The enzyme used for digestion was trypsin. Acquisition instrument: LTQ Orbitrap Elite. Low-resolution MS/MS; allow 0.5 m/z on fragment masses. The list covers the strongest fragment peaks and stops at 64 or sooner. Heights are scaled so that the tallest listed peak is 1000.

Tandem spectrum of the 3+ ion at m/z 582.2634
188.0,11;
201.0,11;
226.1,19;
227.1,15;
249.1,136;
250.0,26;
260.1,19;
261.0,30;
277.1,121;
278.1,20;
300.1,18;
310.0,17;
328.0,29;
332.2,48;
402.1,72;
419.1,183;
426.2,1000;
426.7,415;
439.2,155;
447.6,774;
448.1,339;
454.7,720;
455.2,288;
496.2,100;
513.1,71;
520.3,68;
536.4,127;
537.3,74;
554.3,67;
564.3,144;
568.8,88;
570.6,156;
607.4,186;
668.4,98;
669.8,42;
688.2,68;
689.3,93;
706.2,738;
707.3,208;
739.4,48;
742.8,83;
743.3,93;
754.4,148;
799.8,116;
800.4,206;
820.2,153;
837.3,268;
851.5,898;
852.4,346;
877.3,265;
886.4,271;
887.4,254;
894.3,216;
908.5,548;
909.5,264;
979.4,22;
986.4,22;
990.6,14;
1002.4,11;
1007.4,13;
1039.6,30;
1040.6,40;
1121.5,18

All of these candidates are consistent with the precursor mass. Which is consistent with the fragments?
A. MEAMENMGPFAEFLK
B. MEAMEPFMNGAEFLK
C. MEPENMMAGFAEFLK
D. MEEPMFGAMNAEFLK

Choice A, MEAMENMGPFAEFLK.

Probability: 99%
Fragment assignments: 261.0: b2 | 332.2: b3 | 419.1: b7++ | 426.2: y7++ | 447.6: b8++ | 454.7: y8++ | 496.2: b9++ | 520.3: y9++ | 536.4: y4 | 607.4: y5 | 669.8: b12++ | 688.2: b6-H2O | 689.3: b6-NH3 | 706.2: b6 | 742.8: y13++ | 754.4: y6 | 799.8: b14++ | 820.2: b7-NH3 | 837.3: b7 | 851.5: y7 | 852.4: y7 13C | 877.3: b8-NH3 | 894.3: b8 | 908.5: y8 | 909.5: y8 13C | 1039.6: y9